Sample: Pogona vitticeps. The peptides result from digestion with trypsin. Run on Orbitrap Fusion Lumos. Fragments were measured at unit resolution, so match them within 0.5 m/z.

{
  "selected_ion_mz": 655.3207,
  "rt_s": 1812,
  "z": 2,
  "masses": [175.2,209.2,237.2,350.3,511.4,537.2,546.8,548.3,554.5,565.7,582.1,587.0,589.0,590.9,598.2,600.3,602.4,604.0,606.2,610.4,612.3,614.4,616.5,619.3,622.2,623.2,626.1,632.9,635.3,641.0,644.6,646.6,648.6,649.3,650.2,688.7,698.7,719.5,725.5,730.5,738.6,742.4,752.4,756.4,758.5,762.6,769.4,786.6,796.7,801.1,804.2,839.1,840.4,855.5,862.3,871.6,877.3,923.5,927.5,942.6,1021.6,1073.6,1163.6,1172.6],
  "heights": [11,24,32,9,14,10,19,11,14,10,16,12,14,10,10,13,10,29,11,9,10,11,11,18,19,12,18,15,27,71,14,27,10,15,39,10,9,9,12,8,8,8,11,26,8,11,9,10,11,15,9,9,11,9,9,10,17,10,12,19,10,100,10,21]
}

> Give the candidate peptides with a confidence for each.
HVMSVHASGDAAK - high, 99%

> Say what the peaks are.
ion	m/z
y6	548.3
y7	619.3
y8	756.4
y9	855.5
y10	942.6
y11	1073.6
y12	1172.6
y12++	587.0
b2	237.2
b7	762.6
b10	1021.6
b12	1163.6
b3-H2O	350.3
a2	209.2
precursor-H2O++	646.6

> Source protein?
Band 4.1-like protein 3 isoform X1 (EPB41L3, A0A6J0TT08), residues 1173 to 1185.